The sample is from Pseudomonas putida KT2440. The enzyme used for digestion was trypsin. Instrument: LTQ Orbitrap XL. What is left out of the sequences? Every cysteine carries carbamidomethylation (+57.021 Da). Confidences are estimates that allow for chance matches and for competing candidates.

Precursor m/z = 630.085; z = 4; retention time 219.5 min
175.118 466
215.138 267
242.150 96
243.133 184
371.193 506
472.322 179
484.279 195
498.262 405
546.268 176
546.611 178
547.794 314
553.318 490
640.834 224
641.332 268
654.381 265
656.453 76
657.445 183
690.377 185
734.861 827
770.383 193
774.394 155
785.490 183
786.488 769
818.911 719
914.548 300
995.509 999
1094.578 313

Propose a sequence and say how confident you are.
IEQLLGINPAGMWVGTFHGLAHR (0.99)

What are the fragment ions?
175.118  y1
215.138  a2
242.150  int. QL
243.133  b2
371.193  b3
484.279  b4
498.262  y9++
546.268  y15+++
547.794  y10++
553.318  y5
640.834  y11++
641.332  y11++ M+1
654.381  b6
690.377  y6
734.861  y13++
770.383  y14++
818.911  y15++
995.509  y9
1094.578  y10